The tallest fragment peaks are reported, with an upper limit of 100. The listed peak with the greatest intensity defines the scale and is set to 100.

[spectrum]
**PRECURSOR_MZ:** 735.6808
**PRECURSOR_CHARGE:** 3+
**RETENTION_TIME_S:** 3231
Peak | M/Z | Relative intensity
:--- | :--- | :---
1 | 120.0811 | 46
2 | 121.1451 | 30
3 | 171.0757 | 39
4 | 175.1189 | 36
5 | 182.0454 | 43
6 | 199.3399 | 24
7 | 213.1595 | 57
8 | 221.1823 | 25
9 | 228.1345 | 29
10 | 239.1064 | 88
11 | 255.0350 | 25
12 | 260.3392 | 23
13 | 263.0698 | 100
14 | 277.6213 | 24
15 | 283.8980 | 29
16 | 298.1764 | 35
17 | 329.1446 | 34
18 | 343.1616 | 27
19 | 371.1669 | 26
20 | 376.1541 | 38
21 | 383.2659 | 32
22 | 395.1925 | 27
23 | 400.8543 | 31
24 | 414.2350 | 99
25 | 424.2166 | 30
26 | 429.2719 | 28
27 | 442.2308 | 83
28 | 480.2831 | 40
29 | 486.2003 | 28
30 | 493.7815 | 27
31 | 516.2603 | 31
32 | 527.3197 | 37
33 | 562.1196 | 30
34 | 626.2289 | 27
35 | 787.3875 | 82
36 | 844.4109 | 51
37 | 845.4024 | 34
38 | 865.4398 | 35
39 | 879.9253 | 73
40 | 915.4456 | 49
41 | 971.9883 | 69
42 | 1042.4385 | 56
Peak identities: 175.12 (y1+); 865.44 (y7+); 787.39 (y13++); 844.41 (y14++); 879.93 (y15++); 915.45 (y16++); 971.99 (y17++); 263.07 (b2+); 376.15 (b3+); 424.22 (y7-H2O++); 120.08 (imm. F)
Plausible peptides: {"DM[+15.9949]LAANPQDRPDAFELETR": "90%"}
Formula: C92H145N27O34S
Theoretical neutral mass: 2204.0168 Da
Mass error: +1.7 ppm
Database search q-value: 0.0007
Source protein: Serine/threonine-protein kinase 35 (STK35, Q8TDR2)
Protein's organism: Homo sapiens
Measured neutral mass: 2204.021 Da

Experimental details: The sample derives from Homo sapiens. Conditions of this sample: strain: SMS-CTR; material: rhabdomyosarcoma cell line; genotype: HRAS Q61K mutant; extract: multiplexed kinase inhibitor bead enrichment. Digestion was done with trypsin. Recorded with HCD fragmentation (instrument: Q Exactive HF).